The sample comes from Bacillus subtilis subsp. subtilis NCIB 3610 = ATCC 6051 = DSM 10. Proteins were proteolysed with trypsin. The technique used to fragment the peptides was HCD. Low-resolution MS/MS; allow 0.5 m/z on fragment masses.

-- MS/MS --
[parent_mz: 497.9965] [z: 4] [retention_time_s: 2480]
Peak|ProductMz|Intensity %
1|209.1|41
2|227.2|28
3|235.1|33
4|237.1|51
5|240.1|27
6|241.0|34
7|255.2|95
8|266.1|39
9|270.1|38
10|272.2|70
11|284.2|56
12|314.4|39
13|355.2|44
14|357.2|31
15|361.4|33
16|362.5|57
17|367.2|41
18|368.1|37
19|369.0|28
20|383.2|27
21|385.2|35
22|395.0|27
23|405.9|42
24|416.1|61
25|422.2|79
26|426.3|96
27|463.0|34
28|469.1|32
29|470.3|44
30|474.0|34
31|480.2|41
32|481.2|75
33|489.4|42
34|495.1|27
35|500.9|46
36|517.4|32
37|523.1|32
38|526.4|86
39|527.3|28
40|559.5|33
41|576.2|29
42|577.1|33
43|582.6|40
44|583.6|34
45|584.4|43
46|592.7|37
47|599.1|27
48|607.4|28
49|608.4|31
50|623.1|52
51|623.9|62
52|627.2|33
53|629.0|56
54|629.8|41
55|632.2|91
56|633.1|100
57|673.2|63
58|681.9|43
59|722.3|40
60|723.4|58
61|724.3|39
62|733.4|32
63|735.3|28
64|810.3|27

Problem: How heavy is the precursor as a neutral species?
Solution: 1987.957 Da, found by subtracting 1.00728 from the m/z and multiplying the difference by 4.

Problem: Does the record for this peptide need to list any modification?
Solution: Yes. Present: oxidation on M3.

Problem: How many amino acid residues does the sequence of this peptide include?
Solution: It contains 17 residues.

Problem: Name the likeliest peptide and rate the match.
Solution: NEM[Oxidation]VHVPDGIAHFLEHK
Estimated confidence: 0.99
Runners-up: none

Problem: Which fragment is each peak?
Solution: y4 or y9++ = 526.4, y5 = 673.2, y2 = 284.2, y12++ = 681.9, b5 = 627.2, b2-NH3 = 227.2, y6 = 810.3

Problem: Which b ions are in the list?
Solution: b5.